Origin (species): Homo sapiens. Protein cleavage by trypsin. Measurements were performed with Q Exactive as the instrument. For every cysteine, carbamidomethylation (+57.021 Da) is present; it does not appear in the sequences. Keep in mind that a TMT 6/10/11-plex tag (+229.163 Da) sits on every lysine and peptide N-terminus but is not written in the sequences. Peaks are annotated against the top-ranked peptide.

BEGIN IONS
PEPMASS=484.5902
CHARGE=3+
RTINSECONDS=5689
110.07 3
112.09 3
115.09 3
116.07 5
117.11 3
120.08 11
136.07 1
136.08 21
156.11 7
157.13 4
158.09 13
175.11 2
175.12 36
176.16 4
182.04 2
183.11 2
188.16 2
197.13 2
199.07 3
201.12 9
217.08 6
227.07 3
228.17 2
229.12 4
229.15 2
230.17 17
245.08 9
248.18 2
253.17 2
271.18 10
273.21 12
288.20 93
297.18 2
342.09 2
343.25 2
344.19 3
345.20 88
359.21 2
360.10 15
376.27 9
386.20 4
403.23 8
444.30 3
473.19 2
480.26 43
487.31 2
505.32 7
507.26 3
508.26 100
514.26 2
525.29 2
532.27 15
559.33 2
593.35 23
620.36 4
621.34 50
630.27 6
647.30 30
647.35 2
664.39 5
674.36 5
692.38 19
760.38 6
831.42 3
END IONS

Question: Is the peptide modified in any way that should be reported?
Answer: Yes, this peptide carries deamidation on N6.

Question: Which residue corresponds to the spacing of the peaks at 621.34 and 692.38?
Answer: The spacing of 71.04 matches alanine (A), whose residue mass is 71.04.

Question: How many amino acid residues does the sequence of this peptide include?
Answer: 10 residues.

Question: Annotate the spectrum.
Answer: 175.12 [y(1) +R] | 288.20 [y(2) +L] | 403.23 [y(3) +D] | 532.27 [y(4) +E] | 647.30 [y(5) +N[Deamidated]] | 760.38 [y(6) +L] | 831.42 [y(7) +A] | 345.20 [b(1) +D] | 508.26 [b(2) +Y] | 621.34 [b(3) +I] | 692.38 [b(4) +A] | 158.09 [y(1)-NH3] | 271.18 [y(2)-NH3] | 386.20 [y(3)-NH3] | 514.26 [y(4)-H2O] | 630.27 [y(5)-NH3] | 480.26 [a(2)] | 593.35 [a(3)] | 664.39 [a(4)] | 201.12 [int. LN[Deamidated]-CO] | 217.08 [int. N[Deamidated]E-CO] | 227.07 [int. N[Deamidated]E-H2O] | 229.12 [int. LN[Deamidated]] | 245.08 [int. N[Deamidated]E] | 342.09 [int. N[Deamidated]ED-H2O] | 360.10 [int. N[Deamidated]ED] | 473.19 [int. LN[Deamidated]ED] | 112.09 [imm R-NH3] | 136.08 [imm Y] | 230.17 [cleaved tag]

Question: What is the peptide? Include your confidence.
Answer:
1. DYIALN[Deamidated]EDLR (confidence 0.90)
2. DYLALN[Deamidated]EDLR (confidence 0.05)
The sequence fits with Ile and with Leu.

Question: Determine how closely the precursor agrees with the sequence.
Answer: Calculated m/z 484.5908 implies an error of -1.3 ppm.

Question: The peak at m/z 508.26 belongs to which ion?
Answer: You are looking at b(2) at m/z 508.26, which corresponds to the first 2 residues (DY), charge 1+.

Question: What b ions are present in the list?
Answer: b1, b2, b3 and b4.

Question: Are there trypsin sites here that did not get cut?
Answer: Missed cleavages: none.